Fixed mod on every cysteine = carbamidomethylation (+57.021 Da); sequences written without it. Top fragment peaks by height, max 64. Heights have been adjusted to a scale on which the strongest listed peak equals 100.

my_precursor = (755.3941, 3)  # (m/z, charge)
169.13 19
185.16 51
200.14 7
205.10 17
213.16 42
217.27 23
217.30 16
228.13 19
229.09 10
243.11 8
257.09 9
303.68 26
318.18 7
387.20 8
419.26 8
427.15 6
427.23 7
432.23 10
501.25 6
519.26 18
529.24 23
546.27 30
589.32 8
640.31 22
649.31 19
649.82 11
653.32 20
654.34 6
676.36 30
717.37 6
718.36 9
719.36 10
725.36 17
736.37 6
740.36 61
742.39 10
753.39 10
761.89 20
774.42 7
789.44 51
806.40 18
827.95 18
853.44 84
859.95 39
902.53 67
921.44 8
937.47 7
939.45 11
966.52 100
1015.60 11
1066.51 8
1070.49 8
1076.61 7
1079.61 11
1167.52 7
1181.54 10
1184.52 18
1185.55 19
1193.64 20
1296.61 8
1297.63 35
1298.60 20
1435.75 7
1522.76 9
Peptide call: FGINNPVSNQNIILSSM[+15.9949]SGKK
Certainty: 0.99
Modifications: oxidation on M17
Formula: C97H162N28O32S
Monoisotopic mass: 2263.1631 Da
Bonds covered: 13 of 20
Source protein: YfhO family protein (IGS65_007125, A0AAX1K1T0)
Species: Streptococcus mutans
Residues whose order the peaks leave open: F1-G2, P6-V7, N9-Q10, S16-M17, S18-K21
Interpreted peaks:
- int IN-28, 200.14
- b2, 205.10
- int IN, 228.13
- int NN, 229.09
- int NQ, 243.11
- b3, 318.18
- y4, 419.26
- y8(2+), 427.23
- b4, 432.23
- b5-17, 529.24
- b5, 546.27
- y6-64, 589.32
- y6, 653.32
- y7-64, 676.36
- b7-17, 725.36
- y7, 740.36
- b7, 742.39
- y14-17(2+), 753.39
- y14(2+), 761.89
- y8-64, 789.44
- y16-64(2+), 827.95
- y8, 853.44
- y16(2+), 859.95
- y9, 966.52
- y10, 1079.61
- b11, 1185.55
- y11, 1193.64
- y13, 1435.75
- y14, 1522.76

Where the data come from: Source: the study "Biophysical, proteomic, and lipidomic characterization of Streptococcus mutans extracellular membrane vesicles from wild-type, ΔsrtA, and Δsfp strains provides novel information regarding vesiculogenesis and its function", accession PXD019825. This one is from Streptococcus mutans serotype C. Conditions of this sample: material: cytoplasmic membrane; medium: Terleckyj defined medium; genotype: wild type. Digestion was done with trypsin. What were the spectra measured on? Q Exactive HF.